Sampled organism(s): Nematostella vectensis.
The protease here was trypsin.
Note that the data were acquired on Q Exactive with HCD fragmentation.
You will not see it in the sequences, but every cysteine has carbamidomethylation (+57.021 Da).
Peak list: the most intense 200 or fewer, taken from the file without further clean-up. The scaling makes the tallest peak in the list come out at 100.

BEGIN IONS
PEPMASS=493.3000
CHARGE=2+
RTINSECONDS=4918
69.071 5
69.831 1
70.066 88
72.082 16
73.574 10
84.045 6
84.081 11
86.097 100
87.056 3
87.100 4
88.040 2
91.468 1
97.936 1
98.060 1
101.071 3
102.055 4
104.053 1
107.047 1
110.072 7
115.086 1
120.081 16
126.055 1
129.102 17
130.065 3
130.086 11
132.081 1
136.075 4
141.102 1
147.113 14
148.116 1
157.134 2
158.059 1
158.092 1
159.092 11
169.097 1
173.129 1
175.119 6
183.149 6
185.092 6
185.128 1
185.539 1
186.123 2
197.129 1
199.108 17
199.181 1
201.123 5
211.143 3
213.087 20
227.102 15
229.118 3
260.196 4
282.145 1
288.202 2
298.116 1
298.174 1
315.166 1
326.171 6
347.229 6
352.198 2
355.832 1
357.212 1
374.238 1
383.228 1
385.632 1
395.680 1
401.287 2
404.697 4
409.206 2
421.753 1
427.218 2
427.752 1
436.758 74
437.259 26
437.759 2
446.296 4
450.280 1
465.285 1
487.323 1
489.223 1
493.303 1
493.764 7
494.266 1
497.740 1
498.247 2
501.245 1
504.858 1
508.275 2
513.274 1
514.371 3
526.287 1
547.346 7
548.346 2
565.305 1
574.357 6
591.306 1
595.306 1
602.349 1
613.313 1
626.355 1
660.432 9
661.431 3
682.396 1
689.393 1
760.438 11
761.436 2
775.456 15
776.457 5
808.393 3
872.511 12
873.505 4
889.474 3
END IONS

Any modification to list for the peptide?
The answer is no.

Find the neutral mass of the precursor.
With 1.00728 as the proton mass, (m/z − 1.00728) × 2 = 984.585 Da.

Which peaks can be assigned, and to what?
147.113 y1+ +K, 260.196 y2+ +I, 347.229 y3+ +S, 446.296 y4+ +V, 547.346 y5+ +T, 660.432 y6+ +I, 775.456 y7+ +D, 872.511 y8+ +P, 436.758 y8++, 211.143 b2+ +IP, 326.171 b3+ +D, 129.102 y1-H2O+, 130.086 y1-NH3+, 427.752 y8-H2O++, 183.149 a2+, 298.174 a3+, 493.303 p++, 173.129 internal TV-CO, 185.092 internal PD-CO, 201.123 internal TV, 213.087 internal PD, 229.118 internal DI, 427.218 internal PDIT, 526.287 internal PDITV, 70.066 imm. P, 72.082 imm. V, 84.081 imm. K-NH3, 86.097 imm. L/I, 88.040 imm. D, 87.100 imm. L/I isotope, 148.116 y1+ isotope, 437.259 y8++ isotope, 437.759 y8++ 2nd isotope, 548.346 y5+ isotope, 661.431 y6+ isotope, 776.457 y7+ isotope

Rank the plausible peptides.
IPDITVSIK [99%]

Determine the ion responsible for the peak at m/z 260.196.
The signal at m/z 260.196 corresponds to y2+, namely the last 2 residues (IK), charge 1+.

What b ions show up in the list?
b2 and b3.